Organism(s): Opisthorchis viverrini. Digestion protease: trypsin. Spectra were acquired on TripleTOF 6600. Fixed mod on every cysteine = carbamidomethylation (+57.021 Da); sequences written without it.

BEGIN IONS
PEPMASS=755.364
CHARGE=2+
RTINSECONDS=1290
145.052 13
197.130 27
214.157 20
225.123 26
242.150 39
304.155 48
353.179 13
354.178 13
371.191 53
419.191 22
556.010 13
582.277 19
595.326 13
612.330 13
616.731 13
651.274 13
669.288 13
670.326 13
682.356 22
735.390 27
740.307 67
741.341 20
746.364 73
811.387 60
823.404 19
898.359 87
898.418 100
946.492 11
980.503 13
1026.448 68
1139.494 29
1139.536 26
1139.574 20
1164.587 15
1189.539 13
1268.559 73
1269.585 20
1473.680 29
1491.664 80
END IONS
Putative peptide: QLELQSAASYDER
Certainty: confident
Other candidates: none found
Modified residues: none; Elemental formula: C63H100N18O25; Monoisotopic mass: 1508.7107 Da; Intensity explained: 64%; Cleavages seen: 9 of 12; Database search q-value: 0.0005; Residues whose order the peaks leave open: Q1-L2, S9-Y10, E12-R13
Marked peaks:
214.157  a2
225.123  b2-17
242.150  b2
304.155  y2
353.179  b3-18
354.178  b3-17
371.191  b3
419.191  y3
595.326  b5-17
612.330  b5
651.274  y5-18
669.288  y5
682.356  b6-17
740.307  y6
746.364  precursor-18^2+
811.387  y7
823.404  b8-18
898.418  y8
1026.448  y9
1139.536  y10
1189.539  b11-17
1268.559  y11